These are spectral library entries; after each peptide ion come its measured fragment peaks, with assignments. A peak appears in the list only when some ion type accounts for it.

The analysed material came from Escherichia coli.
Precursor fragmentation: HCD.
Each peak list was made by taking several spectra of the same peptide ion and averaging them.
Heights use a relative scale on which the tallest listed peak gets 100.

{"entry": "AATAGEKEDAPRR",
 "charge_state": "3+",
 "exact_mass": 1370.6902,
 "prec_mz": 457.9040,
 "peakList": [[102.055, 3.0, "E immonium"], [112.087, 6.4, "R-NH3 immonium"], [115.087, 57.8, "a2"], [143.081, 40.5, "b2"], [175.119, 30.8, "y1"], [226.118, 15.8, "b3-H2O"], [244.128, 14.2, "b3"], [250.158, 63.0, "y4++"], [297.155, 6.4, "b4-H2O"], [307.671, 8.0, "y5++"], [373.171, 3.1, "internal-KED"], [376.863, 20.1, "y10+++"], [410.545, 33.6, "y11+++"], [427.727, 2.9, "y7-NH3++"], [428.273, 3.1, "y3"], [434.224, 15.4, "y12+++"], [436.240, 23.4, "y7++"], [451.900, 12.5, "prec-H2O+++"], [482.284, 3.8, "y4-NH3"], [499.309, 35.3, "y4"], [500.761, 9.3, "y8++"], [520.760, 7.1, "y9-NH3++"], [529.272, 100.0, "y9++"], [556.277, 8.5, "y10-NH3++"], [564.791, 76.3, "y10++"], [597.310, 3.3, "y5-NH3"], [606.307, 4.5, "y11-H2O++"], [606.804, 9.6, "y11-NH3++"], [614.338, 3.9, "y5"], [615.314, 85.2, "y11++"], [641.827, 3.2, "y12-H2O++"], [650.832, 13.6, "y12++"], [726.351, 3.3, "y6-NH3"], [743.375, 2.7, "y6"], [873.387, 3.4, "b9"]]}
How sure: 0.99

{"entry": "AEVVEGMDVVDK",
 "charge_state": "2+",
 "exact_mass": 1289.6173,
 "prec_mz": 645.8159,
 "peakList": [[102.055, 16.4, "E immonium"], [129.102, 14.7, "y1-H2O"], [130.086, 6.6, "y1-NH3"], [147.113, 13.3, "y1"], [159.077, 1.7, "internal-EG-CO"], [171.149, 24.0, "internal-VV-CO"], [173.092, 44.9, "a2"], [187.072, 4.0, "internal-EG"], [199.144, 11.2, "internal-VV"], [201.087, 100.0, "b2"], [244.130, 4.5, "y2-H2O"], [262.140, 18.4, "y2"], [272.160, 4.4, "a3"], [286.140, 5.0, "internal-VEG"], [300.155, 34.1, "b3"], [304.096, 10.5, "internal-GMD"], [346.142, 2.4, "internal-MDV"], [361.208, 15.9, "y3"], [371.230, 2.1, "a4"], [399.224, 3.2, "b4"], [403.164, 7.0, "internal-GMDV"], [429.199, 3.2, "internal-DVVD"], [433.137, 6.2, "internal-EGMD"], [460.277, 9.5, "y4"], [575.304, 5.8, "y5"], [706.343, 2.8, "y6"], [763.365, 21.7, "y7"], [874.398, 6.8, "y8-H2O"], [892.409, 24.2, "y8"], [991.476, 17.9, "y9"], [1090.543, 5.9, "y10"]]}
How sure: 0.99

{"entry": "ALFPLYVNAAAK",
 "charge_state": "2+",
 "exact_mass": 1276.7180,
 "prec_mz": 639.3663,
 "peakList": [[120.081, 100.0, "F immonium"], [129.102, 10.2, "y1-H2O"], [130.086, 5.2, "y1-NH3"], [136.076, 8.8, "Y immonium"], [147.113, 9.5, "y1"], [157.133, 38.3, "a2"], [183.149, 35.7, "internal-PL-CO"], [185.128, 43.8, "b2"], [200.140, 3.0, "y2-H2O"], [211.144, 23.4, "internal-PL"], [217.134, 8.3, "internal-FP-CO"], [218.150, 6.4, "y2"], [245.129, 8.0, "internal-FP"], [257.124, 3.6, "internal-NAA"], [287.175, 8.3, "y6++"], [289.186, 3.2, "y3"], [332.197, 4.3, "b3"], [360.224, 4.6, "y4"], [374.207, 11.0, "internal-PLY"], [473.277, 5.1, "internal-PLYV"], [473.772, 50.4, "y9++"], [547.305, 7.9, "y10++"], [573.336, 17.4, "y6"], [658.356, 6.5, "internal-PLYVNA"], [736.399, 52.0, "y7"], [849.482, 25.1, "y8"], [946.535, 55.9, "y9"], [1093.605, 4.4, "y10"]]}
How sure: 0.99